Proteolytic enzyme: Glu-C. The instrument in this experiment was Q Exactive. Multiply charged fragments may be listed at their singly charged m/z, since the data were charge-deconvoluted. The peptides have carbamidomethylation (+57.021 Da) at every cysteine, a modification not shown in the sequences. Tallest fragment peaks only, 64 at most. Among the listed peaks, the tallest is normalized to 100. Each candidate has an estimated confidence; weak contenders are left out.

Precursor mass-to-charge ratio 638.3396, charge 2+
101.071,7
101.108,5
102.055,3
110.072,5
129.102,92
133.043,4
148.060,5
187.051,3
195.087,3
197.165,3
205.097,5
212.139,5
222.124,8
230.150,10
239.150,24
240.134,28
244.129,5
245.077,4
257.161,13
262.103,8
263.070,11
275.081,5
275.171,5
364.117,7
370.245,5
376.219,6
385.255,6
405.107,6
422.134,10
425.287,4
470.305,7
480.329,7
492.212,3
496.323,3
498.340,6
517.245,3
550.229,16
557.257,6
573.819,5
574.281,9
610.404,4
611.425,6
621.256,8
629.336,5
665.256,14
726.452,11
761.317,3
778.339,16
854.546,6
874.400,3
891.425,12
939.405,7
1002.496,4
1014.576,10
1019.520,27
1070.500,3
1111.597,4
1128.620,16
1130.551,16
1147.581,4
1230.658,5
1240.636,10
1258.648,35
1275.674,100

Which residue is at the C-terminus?
E, that is, glutamate.

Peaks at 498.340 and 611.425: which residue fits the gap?
They sit 113.085 apart, and that matches leucine or isoleucine (L/I) (residue mass 113.084).

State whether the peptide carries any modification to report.
No, there is none to report.

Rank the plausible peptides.
KQKILDKCNE
Estimated confidence: high

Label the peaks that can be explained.
148.060 is y1, 262.103 is y2, 422.134 is y3, 550.229 is y4, 665.256 is y5, 778.339 is y6, 891.425 is y7, 1019.520 is y8, 1147.581 is y9, 257.161 is b2, 385.255 is b3, 498.340 is b4, 611.425 is b5, 726.452 is b6, 854.546 is b7, 1014.576 is b8, 1128.620 is b9, 245.077 is y2-NH3, 405.107 is y3-NH3, 761.317 is y6-NH3, 874.400 is y7-NH3, 1002.496 is y8-NH3, 1130.551 is y9-NH3, 239.150 is b2-H2O, 240.134 is b2-NH3, 480.329 is b4-H2O, 1111.597 is b9-NH3, 101.108 is a1, 629.336 is precursor-H2O^2, 1275.674 is precursor, 244.129 is int. DK, 275.081 is int. CN, 370.245 is int. QKI, 517.245 is int. LDKC, 101.071 is Imm-Q, 102.055 is Imm-E, 133.043 is Imm-C(cam)

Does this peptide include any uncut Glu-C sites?
Zero.